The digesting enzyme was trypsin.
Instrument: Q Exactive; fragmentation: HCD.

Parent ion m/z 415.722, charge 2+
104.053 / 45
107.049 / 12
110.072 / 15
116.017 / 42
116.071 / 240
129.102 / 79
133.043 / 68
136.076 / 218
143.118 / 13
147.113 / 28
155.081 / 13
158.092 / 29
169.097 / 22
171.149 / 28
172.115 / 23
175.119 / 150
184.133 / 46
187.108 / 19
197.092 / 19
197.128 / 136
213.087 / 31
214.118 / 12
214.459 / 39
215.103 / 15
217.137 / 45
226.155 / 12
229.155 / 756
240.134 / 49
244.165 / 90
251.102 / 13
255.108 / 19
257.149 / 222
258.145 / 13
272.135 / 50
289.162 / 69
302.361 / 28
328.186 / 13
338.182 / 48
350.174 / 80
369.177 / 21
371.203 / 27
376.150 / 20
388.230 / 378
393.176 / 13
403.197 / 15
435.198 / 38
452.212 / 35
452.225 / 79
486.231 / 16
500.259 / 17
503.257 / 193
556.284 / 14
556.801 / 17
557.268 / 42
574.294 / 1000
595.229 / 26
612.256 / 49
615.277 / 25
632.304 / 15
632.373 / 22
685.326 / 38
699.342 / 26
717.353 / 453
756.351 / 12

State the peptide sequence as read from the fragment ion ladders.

The neutral mass of the precursor (m/z 415.722, 2+) is 829.429 Da.

Here is the y series, read from the C-terminus and starting from water plus a proton (19.018):
y1 175.119: +156.101 = R
y2 289.162: +114.043 = N
y3 388.230: +99.068 = V
y4 503.257: +115.027 = D
y5 574.294: +71.037 = A
y6 717.353: +143.059 = E(+14.02)
Last y ion to MH+: 113.08 = L/I

Beginning at a proton (1.007), read the b ions from the N-terminus:
b2 257.149: +256.142 = a gap (could be K + Q, in either order)
b3 328.186: +71.037 = A

We match the spectrum to IE[Methyl]ADVNR, calculated mass 829.429 Da. Telling L from I takes more than these masses.

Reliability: very likely
Peak labels: 175.119 (y1) | 289.162 (y2) | 388.230 (y3) | 503.257 (y4) | 574.294 (y5) | 717.353 (y6) | 257.149 (b2) | 328.186 (b3) | 158.092 (y1-NH3) | 272.135 (y2-NH3) | 371.203 (y3-NH3) | 486.231 (y4-NH3) | 556.284 (y5-H2O) | 557.268 (y5-NH3) | 699.342 (y6-H2O) | 350.174 (y6-H2O 2+) | 229.155 (a2) | 187.108 (internal E[Methyl]A-CO) | 197.092 (internal E[Methyl]A-H2O) | 214.118 (internal VN) | 215.103 (internal E[Methyl]A)